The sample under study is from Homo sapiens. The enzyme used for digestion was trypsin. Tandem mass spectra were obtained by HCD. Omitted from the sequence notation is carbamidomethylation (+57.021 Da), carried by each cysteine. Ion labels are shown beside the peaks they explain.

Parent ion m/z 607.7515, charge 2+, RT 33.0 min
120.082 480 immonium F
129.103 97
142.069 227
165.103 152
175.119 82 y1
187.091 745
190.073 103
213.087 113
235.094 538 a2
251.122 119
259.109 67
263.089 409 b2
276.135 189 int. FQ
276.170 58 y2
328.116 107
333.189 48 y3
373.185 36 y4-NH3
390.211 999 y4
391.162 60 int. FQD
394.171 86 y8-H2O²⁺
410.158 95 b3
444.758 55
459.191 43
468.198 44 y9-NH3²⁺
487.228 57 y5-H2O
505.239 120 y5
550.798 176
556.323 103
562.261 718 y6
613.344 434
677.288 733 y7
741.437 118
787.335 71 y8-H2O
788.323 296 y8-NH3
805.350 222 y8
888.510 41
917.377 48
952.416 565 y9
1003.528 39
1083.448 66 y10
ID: MMFQDGN[Deamidated]GGTR [confident, 99%]
Modifications: deamidation on N7
Intensity explained: 68%
Source protein: Choline transporter-like protein 5 (SLC44A5, Q8NCS7)
Residues: 199-209
Organism: Homo sapiens
Measured neutral mass: 1213.488 Da
Residues whose order the peaks leave open: none